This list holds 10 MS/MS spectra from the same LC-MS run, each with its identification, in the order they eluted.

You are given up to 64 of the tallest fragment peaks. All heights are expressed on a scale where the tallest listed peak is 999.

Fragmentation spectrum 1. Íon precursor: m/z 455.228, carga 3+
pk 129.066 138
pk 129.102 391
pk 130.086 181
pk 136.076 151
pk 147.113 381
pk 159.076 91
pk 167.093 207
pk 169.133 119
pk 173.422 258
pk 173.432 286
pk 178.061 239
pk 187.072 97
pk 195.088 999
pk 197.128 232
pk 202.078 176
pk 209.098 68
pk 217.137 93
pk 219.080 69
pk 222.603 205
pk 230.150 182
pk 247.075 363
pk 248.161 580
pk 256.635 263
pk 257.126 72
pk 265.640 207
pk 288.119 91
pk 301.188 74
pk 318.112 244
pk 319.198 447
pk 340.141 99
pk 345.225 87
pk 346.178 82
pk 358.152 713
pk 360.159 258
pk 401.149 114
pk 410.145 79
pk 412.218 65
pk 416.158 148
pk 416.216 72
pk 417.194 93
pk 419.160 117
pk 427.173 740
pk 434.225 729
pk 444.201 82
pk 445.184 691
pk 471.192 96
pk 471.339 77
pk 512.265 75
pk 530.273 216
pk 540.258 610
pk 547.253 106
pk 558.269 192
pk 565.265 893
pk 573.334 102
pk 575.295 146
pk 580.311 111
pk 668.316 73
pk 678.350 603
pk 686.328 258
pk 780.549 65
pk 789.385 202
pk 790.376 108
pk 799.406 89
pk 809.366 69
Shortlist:
1. GHYSIQIMDATK | 99%
Modified residues: none; Chemical formula: C59H94N16O19S; Intensity explained: 74%; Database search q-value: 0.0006
Labelled peaks: 129.10 = y1-H2O; 130.09 = y1-NH3; 136.08 = imm(Y); 147.11 = y1; 159.08 = internal-DA-CO; 167.09 = a2; 187.07 = internal-DA; 195.09 = b2; 219.08 = internal-MD-CO; 230.15 = y2-H2O; 247.08 = internal-MD; 248.16 = y2; 288.12 = internal-DAT; 301.19 = y3-H2O; 318.11 = internal-MDA; 319.20 = y3; 340.14 = b3-H2O; 358.15 = b3; 360.16 = internal-IMD; 416.22 = y4-H2O; 419.16 = internal-MDAT; 427.17 = b4-H2O; 434.23 = y4; 445.18 = b4; 530.27 = a5; 540.26 = b5-H2O; 547.25 = y5-H2O; 558.27 = b5; 565.27 = y5; 668.32 = b6-H2O; 678.35 = y6; 686.33 = b6; 789.39 = y7-NH3; 799.41 = b7

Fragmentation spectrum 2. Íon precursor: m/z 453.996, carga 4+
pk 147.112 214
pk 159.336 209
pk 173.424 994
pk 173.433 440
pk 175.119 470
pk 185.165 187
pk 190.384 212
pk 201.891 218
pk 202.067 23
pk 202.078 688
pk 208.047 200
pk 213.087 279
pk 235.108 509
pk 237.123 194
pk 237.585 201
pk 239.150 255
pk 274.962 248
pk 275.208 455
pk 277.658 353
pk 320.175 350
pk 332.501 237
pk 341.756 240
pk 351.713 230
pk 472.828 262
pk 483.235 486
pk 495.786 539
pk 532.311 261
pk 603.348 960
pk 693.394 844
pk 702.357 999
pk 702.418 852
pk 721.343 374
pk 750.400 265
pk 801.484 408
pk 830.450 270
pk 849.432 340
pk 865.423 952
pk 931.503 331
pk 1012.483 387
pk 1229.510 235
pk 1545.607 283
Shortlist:
1. YYRVPADFVVAEQKK | 99%
Modified residues: none; Chemical formula: C85H129N21O23; Intensity explained: 33%; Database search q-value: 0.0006
Labelled peaks: 147.11 = y1; 275.21 = y2; 351.71 = y6 2+; 483.24 = b3; 532.31 = y4; 603.35 = y5; 702.42 = y6; 750.40 = b6; 801.48 = y7; 865.42 = b7; 1012.48 = b8

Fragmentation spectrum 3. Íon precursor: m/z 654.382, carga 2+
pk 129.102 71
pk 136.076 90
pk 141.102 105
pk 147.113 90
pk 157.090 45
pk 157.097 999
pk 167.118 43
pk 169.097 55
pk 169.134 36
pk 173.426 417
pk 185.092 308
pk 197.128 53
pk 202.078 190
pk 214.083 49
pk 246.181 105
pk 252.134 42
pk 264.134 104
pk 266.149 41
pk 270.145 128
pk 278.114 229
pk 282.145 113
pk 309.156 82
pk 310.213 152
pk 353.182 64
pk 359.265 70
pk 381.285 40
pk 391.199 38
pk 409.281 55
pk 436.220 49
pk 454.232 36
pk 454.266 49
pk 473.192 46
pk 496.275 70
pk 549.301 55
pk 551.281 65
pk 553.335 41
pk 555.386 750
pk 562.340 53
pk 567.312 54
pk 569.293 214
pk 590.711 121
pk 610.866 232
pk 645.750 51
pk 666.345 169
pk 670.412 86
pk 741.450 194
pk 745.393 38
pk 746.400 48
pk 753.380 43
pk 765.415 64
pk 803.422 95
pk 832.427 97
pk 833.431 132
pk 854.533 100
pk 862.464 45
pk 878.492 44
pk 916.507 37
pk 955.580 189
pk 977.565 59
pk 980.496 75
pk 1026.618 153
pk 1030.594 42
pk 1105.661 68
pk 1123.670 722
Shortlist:
1. SPPATIADPVLVK | 99%
Modified residues: none; Chemical formula: C60H102N14O18; Intensity explained: 70%; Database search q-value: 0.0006
Labelled peaks: 129.10 = y1-H2O; 141.10 = internal-PA-CO; 147.11 = y1; 157.10 = a2; 169.10 = internal-PA; 169.13 = internal-PV-CO; 185.09 = b2; 197.13 = internal-PV; 246.18 = y2; 252.13 = internal-PAT-H2O; 264.13 = b3-H2O; 266.15 = internal-PPA; 270.15 = internal-PAT; 282.15 = b3; 310.21 = internal-PVL; 353.18 = b4; 359.27 = y3; 409.28 = internal-PVLV; 436.22 = b5-H2O; 454.23 = b5; 454.27 = internal-PATIA; 549.30 = b6-H2O; 553.34 = y11-H2O 2+; 555.39 = y5; 562.34 = y11 2+; 567.31 = b6; 569.29 = internal-PATIAD; 610.87 = y12 2+; 670.41 = y6; 741.45 = y7; 753.38 = b8; 832.43 = b9-H2O; 854.53 = y8; 955.58 = y9; 1026.62 = y10; 1105.66 = y11-H2O; 1123.67 = y11

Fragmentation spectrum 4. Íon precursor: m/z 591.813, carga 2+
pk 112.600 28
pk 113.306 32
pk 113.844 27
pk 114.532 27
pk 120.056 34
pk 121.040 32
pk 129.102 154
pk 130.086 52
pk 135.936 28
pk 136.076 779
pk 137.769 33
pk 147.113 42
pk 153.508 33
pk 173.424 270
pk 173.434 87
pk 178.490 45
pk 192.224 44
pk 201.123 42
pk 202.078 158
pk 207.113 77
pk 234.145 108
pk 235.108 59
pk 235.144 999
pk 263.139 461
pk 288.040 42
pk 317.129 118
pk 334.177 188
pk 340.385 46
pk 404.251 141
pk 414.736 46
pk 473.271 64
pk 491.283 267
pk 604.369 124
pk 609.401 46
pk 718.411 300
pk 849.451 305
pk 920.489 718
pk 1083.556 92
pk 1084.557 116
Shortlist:
1. VYAMNISGLSK | 99%
Modified residues: none; Chemical formula: C52H87N13O16S; Intensity explained: 83%; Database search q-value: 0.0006
Labelled peaks: 129.10 = y1-H2O; 130.09 = y1-NH3; 136.08 = imm(Y); 147.11 = y1; 201.12 = internal-IS; 207.11 = internal-YA-CO; 234.15 = y2; 235.11 = internal-YA; 235.14 = a2; 263.14 = b2; 317.13 = internal-AMN; 334.18 = b3; 404.25 = y4; 473.27 = y5-H2O; 491.28 = y5; 604.37 = y6; 718.41 = y7; 849.45 = y8; 920.49 = y9; 1083.56 = y10; 1084.56 = y10 13C

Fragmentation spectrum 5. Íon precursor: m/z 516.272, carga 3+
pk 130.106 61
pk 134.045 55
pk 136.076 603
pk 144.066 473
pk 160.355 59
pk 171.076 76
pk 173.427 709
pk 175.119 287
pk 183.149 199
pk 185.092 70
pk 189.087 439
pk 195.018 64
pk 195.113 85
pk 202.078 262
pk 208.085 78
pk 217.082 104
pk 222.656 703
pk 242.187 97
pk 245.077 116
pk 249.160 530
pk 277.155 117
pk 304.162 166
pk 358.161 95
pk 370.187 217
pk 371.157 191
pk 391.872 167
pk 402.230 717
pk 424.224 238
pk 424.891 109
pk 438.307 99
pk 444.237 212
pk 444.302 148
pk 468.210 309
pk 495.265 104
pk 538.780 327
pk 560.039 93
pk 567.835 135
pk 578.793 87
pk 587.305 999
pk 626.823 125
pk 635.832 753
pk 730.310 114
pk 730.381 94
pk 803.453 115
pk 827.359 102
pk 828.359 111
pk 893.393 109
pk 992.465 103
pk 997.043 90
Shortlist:
1. LYPPSADFPDLRR | 99%
Modified residues: none; Chemical formula: C71H107N19O20; Intensity explained: 59%; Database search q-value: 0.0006
Labelled peaks: 136.08 = imm(Y); 175.12 = y1; 185.09 = internal-PS; 195.11 = internal-PP; 222.66 = y3 2+; 249.16 = a2; 277.16 = b2; 371.16 = internal-PSAD; 391.87 = y10 3+; 402.23 = y6 2+; 424.22 = y11 3+; 444.30 = y3; 468.21 = internal-PPSAD; 495.27 = y8 2+; 538.78 = y9 2+; 578.79 = y10-NH3 2+; 587.31 = y10 2+; 626.82 = y11-H2O 2+; 635.83 = y11 2+; 803.45 = y6

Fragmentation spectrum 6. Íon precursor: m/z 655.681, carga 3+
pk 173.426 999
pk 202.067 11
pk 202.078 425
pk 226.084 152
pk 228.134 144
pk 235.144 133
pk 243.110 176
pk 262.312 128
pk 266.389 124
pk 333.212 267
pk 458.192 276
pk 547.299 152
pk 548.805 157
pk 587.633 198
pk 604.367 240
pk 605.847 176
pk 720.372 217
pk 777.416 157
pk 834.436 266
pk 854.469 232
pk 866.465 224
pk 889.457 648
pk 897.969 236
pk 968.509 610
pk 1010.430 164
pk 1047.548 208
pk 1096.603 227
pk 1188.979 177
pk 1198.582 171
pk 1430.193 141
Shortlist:
1. AVQNLDDIKNSYSALSVK | 90%
Modified residues: none; Chemical formula: C85H141N23O30; Intensity explained: 42%; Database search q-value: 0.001
Labelled peaks: 333.21 = y3; 458.19 = internal-NLDD; 548.81 = y10 2+; 604.37 = y6; 720.37 = y13 2+; 854.47 = y8; 889.46 = y16-NH3 2+; 897.97 = y16 2+; 968.51 = y9; 1096.60 = y10

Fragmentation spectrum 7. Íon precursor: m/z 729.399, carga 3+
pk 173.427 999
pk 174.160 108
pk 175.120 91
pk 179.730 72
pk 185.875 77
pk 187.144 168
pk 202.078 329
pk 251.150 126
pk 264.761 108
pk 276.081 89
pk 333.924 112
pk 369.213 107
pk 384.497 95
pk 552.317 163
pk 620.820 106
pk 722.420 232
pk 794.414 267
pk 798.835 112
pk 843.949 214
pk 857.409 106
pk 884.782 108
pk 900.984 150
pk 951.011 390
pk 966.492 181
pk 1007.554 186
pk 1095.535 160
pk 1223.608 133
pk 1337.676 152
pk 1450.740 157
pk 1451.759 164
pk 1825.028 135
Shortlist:
1. ATLTLVHLNKEDEGLYTLR | 99%
Modified residues: none; Chemical formula: C97H160N26O31; Intensity explained: 43%; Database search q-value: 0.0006
Labelled peaks: 175.12 = y1; 251.15 = internal-HL; 369.21 = b4-H2O; 552.32 = y4; 722.42 = y6; 794.41 = y13 2+; 843.95 = y14 2+; 951.01 = y16 2+; 966.49 = y8; 1007.55 = y17 2+; 1095.54 = y9; 1337.68 = y11; 1450.74 = y12

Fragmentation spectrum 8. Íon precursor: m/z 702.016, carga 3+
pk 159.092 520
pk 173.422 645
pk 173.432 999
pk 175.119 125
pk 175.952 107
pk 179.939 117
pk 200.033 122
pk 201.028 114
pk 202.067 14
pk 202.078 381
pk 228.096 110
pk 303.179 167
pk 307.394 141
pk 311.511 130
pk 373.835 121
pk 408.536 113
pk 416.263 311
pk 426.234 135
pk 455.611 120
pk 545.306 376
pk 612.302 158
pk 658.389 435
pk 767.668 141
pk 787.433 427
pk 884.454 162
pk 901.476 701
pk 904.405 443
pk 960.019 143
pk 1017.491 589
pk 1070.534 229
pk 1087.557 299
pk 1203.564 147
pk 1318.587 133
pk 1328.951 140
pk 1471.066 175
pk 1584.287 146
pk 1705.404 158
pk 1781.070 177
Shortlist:
1. KPAEEGYELWNELEIQR | 99%
Modified residues: none; Chemical formula: C94H142N24O31; Intensity explained: 54%; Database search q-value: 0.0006
Labelled peaks: 159.09 = imm(W); 175.12 = y1; 303.18 = y2; 416.26 = y3; 426.23 = b4; 545.31 = y4; 612.30 = b6; 658.39 = y5; 787.43 = y6; 884.45 = y7-NH3; 901.48 = y7; 904.41 = b8; 1017.49 = b9; 1070.53 = y8-NH3; 1087.56 = y8; 1203.56 = b10

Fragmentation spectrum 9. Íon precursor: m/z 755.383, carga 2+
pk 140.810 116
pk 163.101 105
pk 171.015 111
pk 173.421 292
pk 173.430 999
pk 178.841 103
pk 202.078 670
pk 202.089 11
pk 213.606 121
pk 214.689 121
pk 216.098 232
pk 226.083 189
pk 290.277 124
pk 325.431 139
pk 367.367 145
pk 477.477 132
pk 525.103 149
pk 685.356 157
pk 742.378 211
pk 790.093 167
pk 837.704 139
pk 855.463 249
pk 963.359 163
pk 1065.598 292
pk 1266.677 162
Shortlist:
1. NEGGSPILGYFVEK | 90%
Modified residues: none; Chemical formula: C69H104N16O22; Intensity explained: 28%; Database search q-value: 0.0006
Labelled peaks: 216.10 = a2; 226.08 = b2-H2O; 685.36 = y5; 742.38 = y6; 855.46 = y7; 1065.60 = y9; 1266.68 = y12

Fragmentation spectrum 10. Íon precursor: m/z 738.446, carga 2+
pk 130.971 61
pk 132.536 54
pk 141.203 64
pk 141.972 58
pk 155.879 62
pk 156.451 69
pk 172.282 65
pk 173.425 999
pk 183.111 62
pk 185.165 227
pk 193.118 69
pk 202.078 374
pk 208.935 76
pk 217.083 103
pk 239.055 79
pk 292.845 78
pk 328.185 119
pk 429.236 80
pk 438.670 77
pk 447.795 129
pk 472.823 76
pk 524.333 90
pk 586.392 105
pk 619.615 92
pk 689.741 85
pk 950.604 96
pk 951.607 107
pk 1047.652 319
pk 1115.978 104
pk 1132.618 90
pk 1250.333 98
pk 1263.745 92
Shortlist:
1. VLDTPGPPLNLIVK | 90%
Modified residues: none; Chemical formula: C69H118N16O19; Intensity explained: 29%; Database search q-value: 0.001
Labelled peaks: 185.17 = a2; 328.19 = b3; 429.24 = b4; 524.33 = y10 2+; 586.39 = y5; 950.60 = y9; 951.61 = y9 13C; 1047.65 = y10; 1263.75 = y12

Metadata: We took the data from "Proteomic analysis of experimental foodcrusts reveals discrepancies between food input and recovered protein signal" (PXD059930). Salmon, beef fat and beetroot were mixed in 20% steps (21 mixtures), cooked repeatedly in ceramic vessels and the charred foodcrust was sampled after the 1st, 5th and 9th cooking and after 52 days of burial. Proteomics tested how well the recovered proteins reflect the food input. This deposit holds a few food reference runs and a foodcrust run. Proteolysis was carried out with trypsin. Fragment spectra were generated by HCD and measured on Orbitrap Fusion.